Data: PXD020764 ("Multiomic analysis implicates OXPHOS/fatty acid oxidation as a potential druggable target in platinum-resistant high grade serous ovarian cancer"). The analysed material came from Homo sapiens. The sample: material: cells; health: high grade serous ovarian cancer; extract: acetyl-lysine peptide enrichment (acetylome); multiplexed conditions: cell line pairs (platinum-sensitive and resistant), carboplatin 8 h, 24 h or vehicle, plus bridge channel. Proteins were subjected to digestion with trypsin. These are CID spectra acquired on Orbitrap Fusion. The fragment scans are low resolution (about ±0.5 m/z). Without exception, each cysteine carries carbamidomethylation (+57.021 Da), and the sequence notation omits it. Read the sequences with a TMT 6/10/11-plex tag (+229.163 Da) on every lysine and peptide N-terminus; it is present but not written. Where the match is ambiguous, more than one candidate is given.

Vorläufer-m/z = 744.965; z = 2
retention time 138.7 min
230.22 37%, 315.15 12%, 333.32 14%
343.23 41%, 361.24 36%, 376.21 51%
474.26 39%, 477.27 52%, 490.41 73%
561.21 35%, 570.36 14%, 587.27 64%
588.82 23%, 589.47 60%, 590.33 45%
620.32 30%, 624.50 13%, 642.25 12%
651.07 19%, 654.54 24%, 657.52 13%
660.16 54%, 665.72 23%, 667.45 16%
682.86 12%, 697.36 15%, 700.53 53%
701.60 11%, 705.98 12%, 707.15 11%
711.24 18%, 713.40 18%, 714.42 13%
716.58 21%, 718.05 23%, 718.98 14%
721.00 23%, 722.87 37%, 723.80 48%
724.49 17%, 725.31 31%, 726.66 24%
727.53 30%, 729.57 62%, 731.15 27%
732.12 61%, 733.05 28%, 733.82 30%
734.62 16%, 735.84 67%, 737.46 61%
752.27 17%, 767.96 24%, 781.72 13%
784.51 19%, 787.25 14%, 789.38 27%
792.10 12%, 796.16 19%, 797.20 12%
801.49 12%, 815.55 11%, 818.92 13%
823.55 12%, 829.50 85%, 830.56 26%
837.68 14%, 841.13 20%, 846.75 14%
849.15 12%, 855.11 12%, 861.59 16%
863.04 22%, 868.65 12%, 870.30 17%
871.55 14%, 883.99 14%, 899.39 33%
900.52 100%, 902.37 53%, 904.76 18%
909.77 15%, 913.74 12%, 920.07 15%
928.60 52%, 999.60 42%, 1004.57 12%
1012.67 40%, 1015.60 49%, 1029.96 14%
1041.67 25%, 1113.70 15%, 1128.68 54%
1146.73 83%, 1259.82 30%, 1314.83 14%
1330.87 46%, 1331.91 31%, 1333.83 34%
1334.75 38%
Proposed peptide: IFVYFITK
Confidence: 99%
Mods: only the fixed ones
Calculated mass: 1487.9158 Da
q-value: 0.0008
Observed mass: 1487.915 Da
Stretches of unproven order: none
Fragment assignments:
ion	m/z
a(1)	315.15
b(1)	343.23
y(1)	376.21
y(2)	477.27
b(2)	490.41
a(3)	561.21
b(3)	589.47
parent-H2O^2	735.84
y(4)	737.46
b(4)	752.27
b(5)	899.39
y(5)	900.52
y(6)	999.60
b(6)	1012.67
b(7)	1113.70
y(7)	1146.73